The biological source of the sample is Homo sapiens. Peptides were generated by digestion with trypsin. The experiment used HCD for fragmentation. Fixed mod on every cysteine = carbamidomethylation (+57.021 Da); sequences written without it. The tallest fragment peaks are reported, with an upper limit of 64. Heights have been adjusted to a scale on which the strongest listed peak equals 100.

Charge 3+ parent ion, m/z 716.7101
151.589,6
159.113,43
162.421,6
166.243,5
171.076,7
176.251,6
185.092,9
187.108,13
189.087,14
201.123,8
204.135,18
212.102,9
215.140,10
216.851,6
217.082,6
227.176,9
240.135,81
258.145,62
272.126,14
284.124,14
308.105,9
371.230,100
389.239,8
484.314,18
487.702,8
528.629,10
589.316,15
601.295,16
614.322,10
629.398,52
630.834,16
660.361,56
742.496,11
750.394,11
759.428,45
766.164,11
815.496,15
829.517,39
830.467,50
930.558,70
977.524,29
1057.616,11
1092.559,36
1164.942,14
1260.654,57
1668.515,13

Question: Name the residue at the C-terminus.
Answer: K, that is, lysine.

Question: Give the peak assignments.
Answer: y(3) +LEK = 389.239, y(5) +EA = 589.316, y(6) +A = 660.361, y(7) +V = 759.428, y(8) +A = 830.467, y(9) +F = 977.524, y(10) +D = 1092.559, y(12) +PA = 1260.654, y(12)++ = 630.834, b(2) +[+43.0058]-TI = 258.145, b(3) +L = 371.230, b(4) +L = 484.314, b(2)-H2O = 240.135, int ST-H2O = 171.076, int ST = 189.087, int LS = 201.123, int TD = 217.082, int IL = 227.176, int AEA = 272.126, int DPA = 284.124

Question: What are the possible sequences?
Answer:
  [+43.0058]-TILLSTTDPADFAVAEALEK, 99%